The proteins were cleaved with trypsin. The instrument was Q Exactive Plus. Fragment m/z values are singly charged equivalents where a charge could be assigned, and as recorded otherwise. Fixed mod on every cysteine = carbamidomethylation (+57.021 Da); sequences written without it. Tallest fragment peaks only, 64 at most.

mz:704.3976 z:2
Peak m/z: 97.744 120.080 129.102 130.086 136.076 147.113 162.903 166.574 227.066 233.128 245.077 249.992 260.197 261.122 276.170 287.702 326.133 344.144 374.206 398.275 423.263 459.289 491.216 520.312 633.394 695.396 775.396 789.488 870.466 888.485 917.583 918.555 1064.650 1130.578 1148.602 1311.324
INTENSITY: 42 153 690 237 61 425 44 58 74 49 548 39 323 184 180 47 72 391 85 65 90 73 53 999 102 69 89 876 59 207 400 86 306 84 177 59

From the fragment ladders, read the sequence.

The precursor sits at m/z 704.3976 with charge 2+, so the neutral mass is 1406.781 Da.

y-ion ladder, read starting at the C-terminus, from H2O plus a proton (19.018):
y1 147.113: +128.095 = K
y2 260.197: +113.084 = L/I
y3 423.263: +163.066 = Y
y4 520.312: +97.049 = P
y5 633.394: +113.082 = L/I
y? 789.488: +156.094 = a gap (could be R, or G + V, in either order)
y? 917.583: +128.095 = K
y? 1064.650: +147.067 = F
End of the y ladder to MH+: 343.14 = residues left unassigned

Series: b; read from: N-terminus; start: a proton (1.007):
b2 245.077: +244.070 = a gap (could be D + E, or M(+15.99) + P, in either order)
b3 344.144: +99.067 = V
b4 491.216: +147.072 = F
b? 775.396: +284.180 = a gap (could be K + R, in either order)
b? 888.485: +113.089 = L/I
b? 1148.602: +260.117 = a gap (could be L/I + M(+15.99), or P + Y, in either order)
Remainder from the last b ion to MH+ minus water: 241.18 = a gap (could be K + L/I, in either order)

From these steps alone: [244.070]VFK[156.094]LPYLK. L stands for leucine or isoleucine, which have the same mass.

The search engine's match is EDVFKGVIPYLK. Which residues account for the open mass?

- ED: calculated 244.070, observed 244.070
- GV: calculated 156.090, observed 156.094
Peptide mass: 1406.781 Da (calculated).

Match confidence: 99%
Fragment ions: y1 at 147.11, y2 at 260.20, y3 at 423.26, y4 at 520.31, y5 at 633.39, y7 at 789.49, y8 at 917.58, y8++ at 459.29, y9 at 1064.65, b2 at 245.08, b3 at 344.14, b4 at 491.22, b7 at 775.40, b8 at 888.49, b10 at 1148.60, y1-H2O at 129.10, y1-NH3 at 130.09, b2-H2O at 227.07, b3-H2O at 326.13, b8-H2O at 870.47, b10-H2O at 1130.58, precursor-H2O++ at 695.40, int PY-CO at 233.13, int PY at 261.12, int FK at 276.17, int IPY at 374.21, int KGVI at 398.28, imm F at 120.08, imm Y at 136.08